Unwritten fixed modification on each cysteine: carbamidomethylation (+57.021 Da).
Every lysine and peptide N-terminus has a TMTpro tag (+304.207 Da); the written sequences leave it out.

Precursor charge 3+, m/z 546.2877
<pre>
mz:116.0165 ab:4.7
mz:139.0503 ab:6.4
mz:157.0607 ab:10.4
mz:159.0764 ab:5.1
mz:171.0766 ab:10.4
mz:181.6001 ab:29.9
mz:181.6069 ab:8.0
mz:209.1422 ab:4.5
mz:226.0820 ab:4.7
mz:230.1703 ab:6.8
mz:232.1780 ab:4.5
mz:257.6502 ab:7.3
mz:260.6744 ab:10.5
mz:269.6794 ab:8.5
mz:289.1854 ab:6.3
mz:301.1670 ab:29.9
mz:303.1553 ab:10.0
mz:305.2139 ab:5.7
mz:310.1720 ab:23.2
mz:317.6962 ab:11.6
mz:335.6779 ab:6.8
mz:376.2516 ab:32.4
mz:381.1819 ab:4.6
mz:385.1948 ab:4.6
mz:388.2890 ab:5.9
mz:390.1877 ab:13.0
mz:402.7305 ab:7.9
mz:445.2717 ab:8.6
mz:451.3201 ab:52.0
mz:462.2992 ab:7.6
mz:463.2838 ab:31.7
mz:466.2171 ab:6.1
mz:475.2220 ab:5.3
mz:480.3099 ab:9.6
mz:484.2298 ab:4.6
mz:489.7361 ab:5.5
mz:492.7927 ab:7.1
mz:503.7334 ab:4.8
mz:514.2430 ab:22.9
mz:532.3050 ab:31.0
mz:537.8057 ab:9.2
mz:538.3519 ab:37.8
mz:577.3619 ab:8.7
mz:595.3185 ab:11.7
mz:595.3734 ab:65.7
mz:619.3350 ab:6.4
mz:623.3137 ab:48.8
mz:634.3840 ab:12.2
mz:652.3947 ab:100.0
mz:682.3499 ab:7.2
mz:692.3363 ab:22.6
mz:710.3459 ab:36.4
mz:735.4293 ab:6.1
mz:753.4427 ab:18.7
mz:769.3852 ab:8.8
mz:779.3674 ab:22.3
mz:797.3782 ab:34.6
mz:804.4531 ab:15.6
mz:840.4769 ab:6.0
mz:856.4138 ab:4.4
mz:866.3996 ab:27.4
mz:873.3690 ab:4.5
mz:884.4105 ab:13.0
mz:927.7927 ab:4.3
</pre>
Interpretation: ASCSSSTGGSK, probability 99%
Molecular formula: C53[13C]14H115N15[15N]4O25S
Calculated mass: 1635.8383 Da
Mass error: +1.8 ppm
Backbone bonds with an ion: 10 of 10
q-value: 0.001
Taxon: Mus musculus
Order not fixed by the main ion series: none
Labelled peaks:
159.0764,int. TG
260.6744,y2-H2O^2
269.6794,y2^2
289.1854,y3-H2O^2
305.2139,intact tag
317.6962,y4-H2O^2
376.2516,b1
445.2717,b2-H2O
451.3201,y1
463.2838,b2
538.3519,y2
577.3619,y3-H2O
595.3185,a3
595.3734,y3
623.3137,b3
634.3840,y4-H2O
652.3947,y4
682.3499,a4
692.3363,b4-H2O
710.3459,b4
735.4293,y5-H2O
753.4427,y5
769.3852,a5
779.3674,b5-H2O
797.3782,b5
840.4769,y6
856.4138,a6
866.3996,b6-H2O
884.4105,b6

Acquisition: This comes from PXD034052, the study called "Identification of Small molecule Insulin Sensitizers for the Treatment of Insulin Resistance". The specimen is from Mus musculus. Sample conditions: multiplex: pooled TMTpro-16plex channels of mixed experimental conditions. Proteolysis: trypsin. Tandem mass spectra were obtained on Orbitrap Eclipse by means of HCD fragmentation.